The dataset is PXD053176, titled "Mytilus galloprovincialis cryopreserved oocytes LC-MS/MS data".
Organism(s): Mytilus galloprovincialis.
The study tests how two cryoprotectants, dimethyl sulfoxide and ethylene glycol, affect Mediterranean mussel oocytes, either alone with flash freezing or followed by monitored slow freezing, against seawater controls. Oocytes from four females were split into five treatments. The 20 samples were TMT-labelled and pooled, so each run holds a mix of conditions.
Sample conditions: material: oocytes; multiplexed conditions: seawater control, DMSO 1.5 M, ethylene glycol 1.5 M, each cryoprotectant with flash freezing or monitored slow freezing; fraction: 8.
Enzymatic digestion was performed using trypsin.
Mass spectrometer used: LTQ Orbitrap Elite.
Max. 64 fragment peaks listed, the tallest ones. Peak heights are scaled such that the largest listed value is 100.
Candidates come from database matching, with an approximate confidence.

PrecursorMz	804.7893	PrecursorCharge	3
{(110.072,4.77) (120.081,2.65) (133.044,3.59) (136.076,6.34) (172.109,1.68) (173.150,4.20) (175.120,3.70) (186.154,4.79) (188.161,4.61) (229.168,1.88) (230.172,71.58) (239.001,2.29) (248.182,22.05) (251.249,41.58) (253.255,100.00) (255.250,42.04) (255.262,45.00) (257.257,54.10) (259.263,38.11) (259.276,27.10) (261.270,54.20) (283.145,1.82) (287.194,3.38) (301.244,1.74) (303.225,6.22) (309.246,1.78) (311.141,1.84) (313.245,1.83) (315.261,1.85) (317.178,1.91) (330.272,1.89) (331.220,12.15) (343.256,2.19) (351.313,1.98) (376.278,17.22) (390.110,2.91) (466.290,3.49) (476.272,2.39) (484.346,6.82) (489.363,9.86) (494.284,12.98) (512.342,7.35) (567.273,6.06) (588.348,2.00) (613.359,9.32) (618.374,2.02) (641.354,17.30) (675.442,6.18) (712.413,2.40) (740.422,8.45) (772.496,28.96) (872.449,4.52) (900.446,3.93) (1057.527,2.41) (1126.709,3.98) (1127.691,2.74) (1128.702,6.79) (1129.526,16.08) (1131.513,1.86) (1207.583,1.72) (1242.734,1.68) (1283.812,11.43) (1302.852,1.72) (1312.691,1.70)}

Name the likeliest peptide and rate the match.
(+229.16)-TYFVC(+57.02)NDPGK(+229.16)PWIK(+229.16)
Assignment confidence: very high, 99%

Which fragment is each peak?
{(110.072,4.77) [none] (120.081,2.65) [immonium F] (133.044,3.59) [immonium C(cam)] (136.076,6.34) [immonium Y] (172.109,1.68) [none] (173.150,4.20) [none] (175.120,3.70) [none] (186.154,4.79) [none] (188.161,4.61) [none] (229.168,1.88) [none] (230.172,71.58) [tag ion] (239.001,2.29) [none] (248.182,22.05) [none] (251.249,41.58) [none] (253.255,100.00) [none] (255.250,42.04) [none] (255.262,45.00) [none] (257.257,54.10) [none] (259.263,38.11) [none] (259.276,27.10) [none] (261.270,54.20) [none] (283.145,1.82) [none] (287.194,3.38) [none] (301.244,1.74) [none] (303.225,6.22) [a1] (309.246,1.78) [none] (311.141,1.84) [none] (313.245,1.83) [none] (315.261,1.85) [none] (317.178,1.91) [none] (330.272,1.89) [none] (331.220,12.15) [b1] (343.256,2.19) [none] (351.313,1.98) [none] (376.278,17.22) [y1] (390.110,2.91) [int. C(+57.02)ND] (466.290,3.49) [a2] (476.272,2.39) [b2-H2O] (484.346,6.82) [none] (489.363,9.86) [y2] (494.284,12.98) [b2] (512.342,7.35) [int. PGK(+229.16)] (567.273,6.06) [none] (588.348,2.00) [none] (613.359,9.32) [a3] (618.374,2.02) [none] (641.354,17.30) [b3] (675.442,6.18) [y3] (712.413,2.40) [none] (740.422,8.45) [b4] (772.496,28.96) [y4] (872.449,4.52) [none] (900.446,3.93) [b5] (1057.527,2.41) [none] (1126.709,3.98) [none] (1127.691,2.74) [none] (1128.702,6.79) [none] (1129.526,16.08) [b7] (1131.513,1.86) [none] (1207.583,1.72) [none] (1242.734,1.68) [none] (1283.812,11.43) [none] (1302.852,1.72) [none] (1312.691,1.70) [none]}